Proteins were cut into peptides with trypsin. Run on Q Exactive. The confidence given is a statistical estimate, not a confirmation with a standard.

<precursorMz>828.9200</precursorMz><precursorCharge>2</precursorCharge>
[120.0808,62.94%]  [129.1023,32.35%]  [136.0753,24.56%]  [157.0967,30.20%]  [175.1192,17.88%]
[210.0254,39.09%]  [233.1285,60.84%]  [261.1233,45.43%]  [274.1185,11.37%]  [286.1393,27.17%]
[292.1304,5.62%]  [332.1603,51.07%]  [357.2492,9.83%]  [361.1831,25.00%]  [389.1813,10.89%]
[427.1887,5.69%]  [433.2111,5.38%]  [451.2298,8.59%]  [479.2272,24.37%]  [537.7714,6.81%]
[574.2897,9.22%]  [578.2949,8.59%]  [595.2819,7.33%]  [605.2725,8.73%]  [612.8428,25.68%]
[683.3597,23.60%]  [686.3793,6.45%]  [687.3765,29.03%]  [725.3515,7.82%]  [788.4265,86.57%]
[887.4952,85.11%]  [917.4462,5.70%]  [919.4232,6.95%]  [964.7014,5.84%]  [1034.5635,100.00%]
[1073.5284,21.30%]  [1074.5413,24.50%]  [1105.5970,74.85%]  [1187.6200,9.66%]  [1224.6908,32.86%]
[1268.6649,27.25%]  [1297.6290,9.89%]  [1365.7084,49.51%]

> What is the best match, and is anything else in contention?
1. GSFPYAFVTLNVGER [secure, 99%]

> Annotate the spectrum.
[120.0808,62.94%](F immonium)  [129.1023,32.35%](internal-VG-CO)  [136.0753,24.56%](Y immonium)  [157.0967,30.20%](internal-VG)  [175.1192,17.88%](y1)
[210.0254,39.09%](?)  [233.1285,60.84%](internal-PY-CO)  [261.1233,45.43%](internal-PY)  [274.1185,11.37%](b3-H2O)  [286.1393,27.17%](internal-VGE)
[292.1304,5.62%](b3)  [332.1603,51.07%](internal-SFP)  [357.2492,9.83%](?)  [361.1831,25.00%](y3)  [389.1813,10.89%](b4)
[427.1887,5.69%](?)  [433.2111,5.38%](?)  [451.2298,8.59%](?)  [479.2272,24.37%](internal-FPYA)  [537.7714,6.81%](?)
[574.2897,9.22%](y5)  [578.2949,8.59%](internal-PYAFV)  [595.2819,7.33%](?)  [605.2725,8.73%](b6-H2O)  [612.8428,25.68%](?)
[683.3597,23.60%](y12++)  [686.3793,6.45%](?)  [687.3765,29.03%](y6)  [725.3515,7.82%](?)  [788.4265,86.57%](y7)
[887.4952,85.11%](y8)  [917.4462,5.70%](?)  [919.4232,6.95%](?)  [964.7014,5.84%](?)  [1034.5635,100.00%](y9)
[1073.5284,21.30%](?)  [1074.5413,24.50%](?)  [1105.5970,74.85%](y10)  [1187.6200,9.66%](?)  [1224.6908,32.86%](?)
[1268.6649,27.25%](y11)  [1297.6290,9.89%](?)  [1365.7084,49.51%](y12)

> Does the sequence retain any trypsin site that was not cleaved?
Zero missed sites.

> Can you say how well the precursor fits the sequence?
Error in ppm: -3.2 (calculated m/z 828.9227).

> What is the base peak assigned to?
The peak at m/z 1034.5635 is y9: the last 9 residues (FVTLNVGER), charge 1+.